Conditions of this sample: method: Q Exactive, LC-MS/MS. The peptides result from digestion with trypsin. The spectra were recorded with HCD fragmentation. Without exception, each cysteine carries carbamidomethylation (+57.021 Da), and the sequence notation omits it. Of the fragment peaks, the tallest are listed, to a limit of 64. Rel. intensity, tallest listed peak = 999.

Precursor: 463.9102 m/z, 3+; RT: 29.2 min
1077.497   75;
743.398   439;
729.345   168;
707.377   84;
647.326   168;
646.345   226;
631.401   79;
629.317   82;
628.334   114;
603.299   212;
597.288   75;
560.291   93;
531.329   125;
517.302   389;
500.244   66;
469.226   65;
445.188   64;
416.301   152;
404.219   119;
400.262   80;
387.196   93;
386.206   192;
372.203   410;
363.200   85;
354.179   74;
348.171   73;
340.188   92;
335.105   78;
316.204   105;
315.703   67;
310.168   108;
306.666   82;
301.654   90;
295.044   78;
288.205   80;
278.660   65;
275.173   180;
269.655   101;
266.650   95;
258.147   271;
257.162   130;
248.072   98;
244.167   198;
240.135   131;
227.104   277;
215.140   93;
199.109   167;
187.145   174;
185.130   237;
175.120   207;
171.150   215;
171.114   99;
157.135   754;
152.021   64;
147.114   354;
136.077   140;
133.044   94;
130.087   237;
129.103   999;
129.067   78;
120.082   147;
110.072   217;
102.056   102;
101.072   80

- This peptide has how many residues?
  Peptide length = 12 residues.

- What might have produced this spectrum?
  - ALKSCSPELQ[Deamidated]QK (confident, 99%)

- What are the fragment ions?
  {"y1": 147.114, "y2": 275.173, "y3": 404.219, "y4": 517.302, "y5": 646.345, "y6": 743.398, "y6++": 372.203, "y9": 1077.497, "y10++": 603.299, "b2": 185.130, "b4": 400.262, "b5": 560.291, "b6": 647.326, "y1-H2O": 129.103, "y1-NH3": 130.087, "y2-H2O": 257.162, "y2-NH3": 258.147, "y3-H2O": 386.206, "y5-H2O": 628.334, "y6-H2O++": 363.200, "b6-H2O": 629.317, "a2": 157.135, "internal-PE-CO": 199.109, "internal-PE": 227.104, "internal-SC": 248.072, "internal-SCS": 335.105, "internal-PEL": 340.188, "internal-PELQ[Deamidated]Q": 597.288, "imm(Q)": 101.072, "imm(E)": 102.056, "imm(C(cam))": 133.044}

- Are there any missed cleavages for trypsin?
  The peptide has 1, after K3.

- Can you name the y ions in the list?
  y1, y2, y3, y4, y5, y6, y9 and y10.

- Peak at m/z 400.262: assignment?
  At m/z 400.262 the ion is b4, which denotes the first 4 residues (ALKS), charge 1+.